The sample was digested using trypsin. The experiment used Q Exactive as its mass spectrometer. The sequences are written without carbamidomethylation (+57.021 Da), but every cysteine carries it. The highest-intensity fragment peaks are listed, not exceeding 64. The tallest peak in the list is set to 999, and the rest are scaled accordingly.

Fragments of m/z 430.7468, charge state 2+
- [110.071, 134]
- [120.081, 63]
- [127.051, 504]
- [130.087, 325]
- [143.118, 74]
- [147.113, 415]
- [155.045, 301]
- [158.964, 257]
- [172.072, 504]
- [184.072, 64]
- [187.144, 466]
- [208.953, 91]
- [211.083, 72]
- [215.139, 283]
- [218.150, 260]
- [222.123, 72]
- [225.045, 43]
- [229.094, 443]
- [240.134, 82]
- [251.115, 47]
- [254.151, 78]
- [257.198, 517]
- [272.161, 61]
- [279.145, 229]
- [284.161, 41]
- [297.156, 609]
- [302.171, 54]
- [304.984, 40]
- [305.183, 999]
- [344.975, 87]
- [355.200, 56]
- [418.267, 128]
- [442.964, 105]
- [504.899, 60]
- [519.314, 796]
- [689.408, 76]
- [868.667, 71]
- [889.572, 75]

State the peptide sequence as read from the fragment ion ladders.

Charge 2+ and m/z 430.7468 put the neutral mass of the precursor at 859.479 Da.

In the y series, reading runs from the C-terminus and begins at water plus a proton (19.018):
y1 147.113: +128.095 = K
y2 218.150: +71.037 = A
y3 305.183: +87.033 = S
y4 418.267: +113.084 = L/I
y5 519.314: +101.047 = T
From the last y ion to the intact peptide (MH+): 341.17 = an open gap

From the N-terminus, the b series, with one proton (1.007) as its origin:
b2 172.072: +171.065 = a gap, perhaps G + N
b3 229.094: +57.022 = G

Given the precursor mass, the b ion at 229.094 and the y ion at 519.314 break bonds that are 113.09 apart: L/I

Putting the steps together: [171.065 Da]GLTLSAK. This is not a full sequence. L = Leu or Ile.

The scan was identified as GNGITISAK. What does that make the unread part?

GN accounts for the 171.065 gap (calc. 171.064).
Peptide mass: 859.476 Da (calculated).

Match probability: 99%
Annotation: 147.113: y1, 218.150: y2, 305.183: y3, 418.267: y4, 519.314: y5, 172.072: b2, 229.094: b3, 130.087: y1-NH3, 155.045: b2-NH3, 211.083: b3-H2O, 187.144: int IT-CO, 215.139: int IT, 254.151: int GIT-H2O, 272.161: int GIT, 284.161: int TIS-H2O, 302.171: int TIS